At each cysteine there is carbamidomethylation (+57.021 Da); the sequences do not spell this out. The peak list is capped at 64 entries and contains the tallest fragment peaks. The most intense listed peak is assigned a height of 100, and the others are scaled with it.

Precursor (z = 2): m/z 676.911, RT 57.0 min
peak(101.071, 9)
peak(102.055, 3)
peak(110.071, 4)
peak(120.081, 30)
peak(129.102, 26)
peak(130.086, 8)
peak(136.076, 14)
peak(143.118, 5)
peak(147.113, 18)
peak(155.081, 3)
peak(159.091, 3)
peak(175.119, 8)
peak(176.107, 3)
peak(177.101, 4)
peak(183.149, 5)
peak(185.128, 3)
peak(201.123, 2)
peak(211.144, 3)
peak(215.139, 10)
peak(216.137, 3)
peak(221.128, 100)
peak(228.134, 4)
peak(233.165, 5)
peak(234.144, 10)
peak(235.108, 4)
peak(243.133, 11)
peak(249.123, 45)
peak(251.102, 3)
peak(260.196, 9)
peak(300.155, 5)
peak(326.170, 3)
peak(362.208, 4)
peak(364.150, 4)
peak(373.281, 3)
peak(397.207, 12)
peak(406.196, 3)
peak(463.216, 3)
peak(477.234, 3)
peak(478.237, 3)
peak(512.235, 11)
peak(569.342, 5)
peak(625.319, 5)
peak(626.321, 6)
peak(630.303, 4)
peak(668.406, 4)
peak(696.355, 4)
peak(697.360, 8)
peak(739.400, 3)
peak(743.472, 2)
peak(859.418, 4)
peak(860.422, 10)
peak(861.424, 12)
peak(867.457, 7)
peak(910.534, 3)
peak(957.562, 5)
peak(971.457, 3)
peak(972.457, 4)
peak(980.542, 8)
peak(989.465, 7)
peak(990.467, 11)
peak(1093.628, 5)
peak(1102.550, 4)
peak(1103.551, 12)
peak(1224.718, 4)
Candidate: KGPLDVEQLLLK, 90%
Formula: C62H109N15O18 | Calculated mass: 1351.8075 Da | Intensity explained: 21% | Bonds covered: 8 of 11 | Source protein: AAA+ ATPase domain-containing protein (PHATRDRAFT_42434, B7FR99) | Location: 105-116 | Taxon: Phaeodactylum tricornutum | Measured neutral mass: 1351.807 Da | Order not shown by the fragments: G2-L4, D5-V6
What each peak is: {"101.071": "imm(Q)", "102.055": "imm(E)", "129.102": "y1-H2O", "130.086": "y1-NH3", "147.113": "y1", "260.196": "y2", "373.281": "y3", "668.406": "prec-NH3^2+", "739.400": "b7", "743.472": "y6", "867.457": "b8", "957.562": "y8", "980.542": "b9", "1093.628": "b10", "1224.718": "y11"}
Looks chimeric with: TFIEYAIDYSK, charge 2, m/z 675.33; its peaks: y2 234.144, b2 249.123, b3 362.208, y3 397.207, y4 512.235, y5 625.319, y6 696.355, y7 859.418

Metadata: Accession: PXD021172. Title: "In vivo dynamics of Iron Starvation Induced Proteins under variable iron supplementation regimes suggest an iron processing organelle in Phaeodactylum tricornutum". Sample from Phaeodactylum tricornutum. Experimental condition: material: cells. The protein sample was treated with trypsin for digestion. Note that the instrument was Q Exactive Plus.